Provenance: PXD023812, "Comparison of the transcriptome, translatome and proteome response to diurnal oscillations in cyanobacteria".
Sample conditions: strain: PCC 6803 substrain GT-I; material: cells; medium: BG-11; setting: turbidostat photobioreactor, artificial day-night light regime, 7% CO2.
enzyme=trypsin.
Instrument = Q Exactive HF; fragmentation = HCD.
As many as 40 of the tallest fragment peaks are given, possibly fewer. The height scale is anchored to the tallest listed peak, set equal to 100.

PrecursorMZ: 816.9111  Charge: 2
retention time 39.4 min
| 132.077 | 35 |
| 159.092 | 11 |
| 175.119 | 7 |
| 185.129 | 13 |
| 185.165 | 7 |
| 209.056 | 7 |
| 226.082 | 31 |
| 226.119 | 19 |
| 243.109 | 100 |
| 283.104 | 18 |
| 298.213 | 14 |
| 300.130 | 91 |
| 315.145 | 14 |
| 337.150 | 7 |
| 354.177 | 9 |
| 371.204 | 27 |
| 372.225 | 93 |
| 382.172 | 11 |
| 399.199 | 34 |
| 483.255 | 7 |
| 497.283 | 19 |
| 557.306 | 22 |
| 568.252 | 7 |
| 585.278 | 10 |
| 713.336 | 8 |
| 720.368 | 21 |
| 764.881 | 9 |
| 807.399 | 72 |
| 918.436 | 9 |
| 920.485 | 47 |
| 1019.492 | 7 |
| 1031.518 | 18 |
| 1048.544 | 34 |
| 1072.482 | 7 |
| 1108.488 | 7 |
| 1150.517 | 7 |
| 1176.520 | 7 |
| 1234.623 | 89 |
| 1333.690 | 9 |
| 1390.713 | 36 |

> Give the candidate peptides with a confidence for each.
NQGVWQISYGQPQK
Match confidence: high

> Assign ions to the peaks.
159.092 W immonium, 226.082 b2-NH3, 226.119 internal QP, 243.109 b2, 283.104 b3-NH3, 300.130 b3, 315.145 internal WQ, 354.177 internal QPQ, 371.204 a4, 372.225 y3, 382.172 b4-NH3, 399.199 b4, 483.255 y4-NH3, 557.306 y5, 568.252 b5-NH3, 585.278 b5, 713.336 b6, 720.368 y6, 807.399 y7, 920.485 y8, 1031.518 y9-NH3, 1048.544 y9, 1234.623 y10, 1333.690 y11, 1390.713 y12

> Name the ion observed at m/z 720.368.
m/z 720.368, ion y6, the last 6 residues (YGQPQK), charge 1+.

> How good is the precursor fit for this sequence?
The mass error is +1.3 ppm, as the calculated m/z is 816.9101.

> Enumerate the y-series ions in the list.
y3, y5, y6, y7, y8, y9, y10, y11 and y12.

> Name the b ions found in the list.
b2, b3, b4, b5 and b6.